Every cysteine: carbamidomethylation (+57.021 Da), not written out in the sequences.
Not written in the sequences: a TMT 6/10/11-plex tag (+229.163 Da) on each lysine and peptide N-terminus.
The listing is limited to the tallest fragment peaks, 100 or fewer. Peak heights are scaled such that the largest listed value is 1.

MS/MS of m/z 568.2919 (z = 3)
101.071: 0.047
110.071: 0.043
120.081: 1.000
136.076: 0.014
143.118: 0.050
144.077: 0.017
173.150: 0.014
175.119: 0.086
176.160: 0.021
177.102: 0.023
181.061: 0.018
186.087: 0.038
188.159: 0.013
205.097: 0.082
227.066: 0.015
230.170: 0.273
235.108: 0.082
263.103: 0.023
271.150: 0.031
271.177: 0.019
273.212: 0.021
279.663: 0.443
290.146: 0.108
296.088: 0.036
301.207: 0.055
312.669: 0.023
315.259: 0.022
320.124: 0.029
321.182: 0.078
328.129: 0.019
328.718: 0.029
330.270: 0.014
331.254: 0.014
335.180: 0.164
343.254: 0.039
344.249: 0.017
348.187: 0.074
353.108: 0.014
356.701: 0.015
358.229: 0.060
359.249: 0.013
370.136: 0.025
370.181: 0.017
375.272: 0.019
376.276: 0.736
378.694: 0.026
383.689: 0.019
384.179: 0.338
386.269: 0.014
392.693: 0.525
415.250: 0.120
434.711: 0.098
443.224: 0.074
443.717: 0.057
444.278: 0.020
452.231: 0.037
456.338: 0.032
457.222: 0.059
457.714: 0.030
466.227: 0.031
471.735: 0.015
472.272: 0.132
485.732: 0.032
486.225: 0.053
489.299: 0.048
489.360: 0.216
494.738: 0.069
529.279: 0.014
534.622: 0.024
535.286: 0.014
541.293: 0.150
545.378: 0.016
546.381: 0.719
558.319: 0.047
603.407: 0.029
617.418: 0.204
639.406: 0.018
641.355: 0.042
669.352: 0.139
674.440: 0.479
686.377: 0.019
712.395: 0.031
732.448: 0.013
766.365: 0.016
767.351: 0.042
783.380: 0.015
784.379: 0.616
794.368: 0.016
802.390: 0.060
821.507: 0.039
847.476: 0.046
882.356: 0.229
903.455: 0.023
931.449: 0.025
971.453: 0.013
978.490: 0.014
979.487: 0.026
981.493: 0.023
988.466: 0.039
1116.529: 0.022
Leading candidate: AGGGS(+79.97)QDFGAGLK
Match confidence: secure, 99%
Modifications: phosphorylation on S5
Calculated mass: 1701.8493 Da
Precursor error: +2.7 ppm
Share of listed intensity explained: 61%
Cleavages seen: 10 of 12
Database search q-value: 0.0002
Species: Rattus norvegicus
Observed mass: 1701.854 Da
Residues the ladder does not order: S5-D7
Ion assignments:
120.081,imm. F
376.276,y1
546.381,y3
784.379,b7-H3PO4
674.440,y5
230.170,tag ion
882.356,b7
489.360,y2
617.418,y4
541.293,b5-H3PO4
669.352,b6-H3PO4
472.272,b4
415.250,b3
205.097,internal-FG
235.108,internal-DF-CO
358.229,b2
301.207,b1
101.071,imm. Q
988.466,b9-H3PO4
821.507,y6
186.087,internal-GAG
320.124,internal-DFG
931.449,b8-H3PO4
177.102,internal-FG-CO
263.103,internal-DF
1116.529,b11-H3PO4
273.212,a1
444.278,a4
359.249,y1-NH3

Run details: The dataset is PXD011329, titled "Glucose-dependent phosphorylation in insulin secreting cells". The material is from Rattus norvegicus. Digestion enzyme: trypsin. The instrument in this experiment was LTQ Orbitrap Elite.